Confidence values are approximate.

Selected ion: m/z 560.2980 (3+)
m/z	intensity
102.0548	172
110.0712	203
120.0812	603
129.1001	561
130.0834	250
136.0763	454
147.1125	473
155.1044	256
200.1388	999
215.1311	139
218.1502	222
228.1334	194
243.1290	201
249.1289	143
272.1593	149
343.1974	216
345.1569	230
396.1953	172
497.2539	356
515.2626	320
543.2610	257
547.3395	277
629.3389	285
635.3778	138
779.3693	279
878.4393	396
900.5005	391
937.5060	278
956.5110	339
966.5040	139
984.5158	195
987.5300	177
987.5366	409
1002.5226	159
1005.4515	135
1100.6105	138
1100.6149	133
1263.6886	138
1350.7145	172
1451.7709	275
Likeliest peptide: NLTSYLSHQIDFLK - 99%
Molecular formula: C77H119N19O23 | Error: -0.3 ppm | Precursor neutral mass: 1677.872 Da
Interpreted peaks:
147.1125  y1+
635.3778  y5+
900.5005  y7+
987.5300  y8+
1100.6105  y9+
1263.6886  y10+
1350.7145  y11+
1451.7709  y12+
228.1334  b2+
200.1388  a2+
110.0712  imm H
120.0812  imm F
136.0763  imm Y

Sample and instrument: The peptides result from digestion with trypsin.